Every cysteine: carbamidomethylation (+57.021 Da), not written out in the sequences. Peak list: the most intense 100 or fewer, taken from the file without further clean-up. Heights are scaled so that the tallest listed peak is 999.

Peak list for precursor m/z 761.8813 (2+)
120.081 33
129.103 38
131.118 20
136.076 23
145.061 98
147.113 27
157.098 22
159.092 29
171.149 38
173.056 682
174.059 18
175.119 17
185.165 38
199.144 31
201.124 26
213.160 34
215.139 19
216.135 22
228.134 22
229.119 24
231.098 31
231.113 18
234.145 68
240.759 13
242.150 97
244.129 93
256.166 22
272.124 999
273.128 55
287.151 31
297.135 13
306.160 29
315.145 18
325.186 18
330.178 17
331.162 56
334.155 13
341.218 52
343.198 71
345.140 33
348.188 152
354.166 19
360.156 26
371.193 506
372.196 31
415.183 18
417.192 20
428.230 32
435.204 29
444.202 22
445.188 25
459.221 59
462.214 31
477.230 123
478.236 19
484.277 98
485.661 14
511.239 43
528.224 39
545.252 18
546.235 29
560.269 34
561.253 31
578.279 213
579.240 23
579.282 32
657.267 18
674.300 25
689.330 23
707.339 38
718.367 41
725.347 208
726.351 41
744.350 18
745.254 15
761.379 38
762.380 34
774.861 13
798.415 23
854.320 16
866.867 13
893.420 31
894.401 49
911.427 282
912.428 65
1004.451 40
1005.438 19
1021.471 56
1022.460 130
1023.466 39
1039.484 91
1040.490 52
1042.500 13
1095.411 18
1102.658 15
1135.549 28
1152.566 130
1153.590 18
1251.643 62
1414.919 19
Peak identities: immonium F at 120.081, y1-18 at 129.103, a1 at 145.061, y1 at 147.113, immonium W at 159.092, internal VV-28 at 171.149, b1 at 173.056, b1 isotope at 174.059, internal VL-28 at 185.165, internal VV at 199.144, internal VL at 213.160, y2-18 at 216.135, internal TE at 231.098, y2 at 234.145, internal LQ at 242.150, a2 at 244.129, b2 at 272.124, b2 isotope at 273.128, internal QW-28 at 287.151, internal WF-28 at 306.160, internal QW at 315.145, y3-18 at 330.178, y3-17 at 331.162, internal WF at 334.155, internal VLQ at 341.218, a3 at 343.198, internal TEN at 345.140, y3 at 348.188, b3 at 371.193, b3 isotope at 372.196, internal WFT-18 at 417.192, internal LQW at 428.230, internal WFT at 435.204, y4-18 at 459.221, internal QWF at 462.214, y4 at 477.230, y4 isotope at 478.236, b4 at 484.277, y8-18^2+ at 511.239, y5-18 at 560.269, y5-17 at 561.253, y5 at 578.279, y5 isotope at 579.282, y6-18 at 707.339, y6 at 725.347, y6 isotope at 726.351, b6 at 798.415, y7-18 at 893.420, y7-17 at 894.401, y7 at 911.427, y7 isotope at 912.428, y8-18 at 1021.471, y8-17 at 1022.460, y8-17 isotope at 1023.466, y8 at 1039.484, y8 isotope at 1040.490, y9-17 at 1135.549, y9 at 1152.566, y10 at 1251.643
Hits:
* (carb)-EVVLQWFTENSK 99%
Theoretical neutral mass: 1521.7464 Da; Explained intensity: 86%; Bonds covered: 11 of 11; Source protein: Aminopeptidase N (ANPEP, P15144); Precursor neutral mass: 1521.748 Da

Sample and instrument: The biological source of the sample is Homo sapiens. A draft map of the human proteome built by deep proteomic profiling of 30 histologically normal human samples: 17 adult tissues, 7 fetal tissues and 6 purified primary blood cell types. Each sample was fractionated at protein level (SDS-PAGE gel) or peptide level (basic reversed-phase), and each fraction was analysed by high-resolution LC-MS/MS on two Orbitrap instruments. Experimental condition: clinical group: histologically normal; time: adult; material: monocytes; extract: basic reversed-phase peptide fractionation; method: basic reversed-phase fractionation, LTQ Orbitrap Elite; fraction: 16. Proteolytic enzyme: trypsin. Ion dissociation was performed by HCD.